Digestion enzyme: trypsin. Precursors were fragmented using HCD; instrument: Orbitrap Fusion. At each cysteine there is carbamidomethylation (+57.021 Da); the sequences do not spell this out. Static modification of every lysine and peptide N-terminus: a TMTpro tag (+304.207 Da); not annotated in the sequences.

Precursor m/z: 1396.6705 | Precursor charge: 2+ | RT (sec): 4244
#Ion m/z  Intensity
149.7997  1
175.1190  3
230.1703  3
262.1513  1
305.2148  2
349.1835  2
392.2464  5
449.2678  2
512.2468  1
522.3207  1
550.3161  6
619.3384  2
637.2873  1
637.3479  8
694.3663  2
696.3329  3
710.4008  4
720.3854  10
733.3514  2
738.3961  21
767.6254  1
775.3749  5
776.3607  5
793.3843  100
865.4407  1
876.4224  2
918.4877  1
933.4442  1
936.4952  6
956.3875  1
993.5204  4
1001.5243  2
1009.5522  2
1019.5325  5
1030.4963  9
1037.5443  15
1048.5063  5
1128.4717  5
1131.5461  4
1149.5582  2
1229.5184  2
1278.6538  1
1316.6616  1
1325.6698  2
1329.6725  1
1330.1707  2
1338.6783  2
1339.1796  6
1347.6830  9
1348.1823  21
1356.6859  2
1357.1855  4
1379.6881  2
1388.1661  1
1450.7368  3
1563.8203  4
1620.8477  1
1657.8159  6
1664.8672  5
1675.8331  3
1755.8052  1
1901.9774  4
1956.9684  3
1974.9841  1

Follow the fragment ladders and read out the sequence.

The precursor at m/z 1396.6705 with charge 2+ has a neutral mass of 2791.326 Da.

y ions, from the C-terminus, starting at water plus a proton (19.018):
y1 175.1190: +156.1012 = R
y2 262.1513: +87.0323 = S
y3 349.1835: +87.0322 = S
y4 512.2468: +163.0633 = Y
y6 696.3329: +184.0861 = tentatively P + S, order unknown
y7 793.3843: +97.0514 = P
y(n) 1128.4717: +335.0874 = unidentified residues
y(n) 1229.5184: +101.0467 = T
y(n) 1755.8052: +526.2868 = unidentified residues
Last y ion to MH+: 1036.53 = unidentified residues

b ladder as read from the N-terminus, with a proton (1.007) as the base:
b1 392.2464: +391.2391 = S with the terminal +304.21
b2 449.2678: +57.0214 = G
b3 550.3161: +101.0483 = T
b4 637.3479: +87.0318 = S
b5 738.3961: +101.0482 = T
b7 936.4952: +198.0991 = tentatively P + T, order unknown
b8 1037.5443: +101.0491 = T
b(n) 1278.6538: +241.1095 = unidentified residues
b(n) 1379.6881: +101.0343 = T
b(n) 1450.7368: +71.0487 = A
b(n) 1563.8203: +113.0835 = L/I
b(n) 1664.8672: +101.0469 = T

Sequence with mass gaps: SGTST[gap 198.0991]T[gap 241.1095]TALT[gap 335.0874]P[gap 184.0861]YSSR. Leu and Ile weigh the same, so both are written L.

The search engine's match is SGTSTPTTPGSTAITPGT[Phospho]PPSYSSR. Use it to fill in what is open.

198.0991: PT, 198.100 by calculation
241.1095: PGS, 241.106 by calculation
335.0874: PGT[Phospho], 335.088 by calculation
184.0861: PS, 184.085 by calculation
Peptide mass: 2791.324 Da (calculated).

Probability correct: 99%
What each peak is: y1 = 175.1190, y2 = 262.1513, intact tag = 305.2148, y3 = 349.1835, b1 = 392.2464, b2 = 449.2678, y4 = 512.2468, a3 = 522.3207, b3 = 550.3161, b4-H2O = 619.3384, b4 = 637.3479, y6 = 696.3329, a5 = 710.4008, b5-H2O = 720.3854, b5 = 738.3961, y7-H2O = 775.3749, y7-NH3 = 776.3607, y7 = 793.3843, y8-H3PO4 = 876.4224, b7-H2O = 918.4877, y9-H3PO4 = 933.4442, b7 = 936.4952, y8-H2O = 956.3875, a8 = 1009.5522, b8-H2O = 1019.5325, y10-H3PO4 = 1030.4963, b8 = 1037.5443, y10 = 1128.4717, y11-H3PO4 = 1131.5461, y11 = 1229.5184, b11 = 1278.6538, prec-H3PO4²⁺ = 1347.6830, prec-H3PO4²⁺ iso1 = 1348.1823, b12 = 1379.6881, prec-NH3²⁺ = 1388.1661, b13 = 1450.7368, b14 = 1563.8203, y17-H3PO4 = 1657.8159, b15 = 1664.8672, y17 = 1755.8052, b18-H3PO4 = 1901.9774, y20-H3PO4 = 1956.9684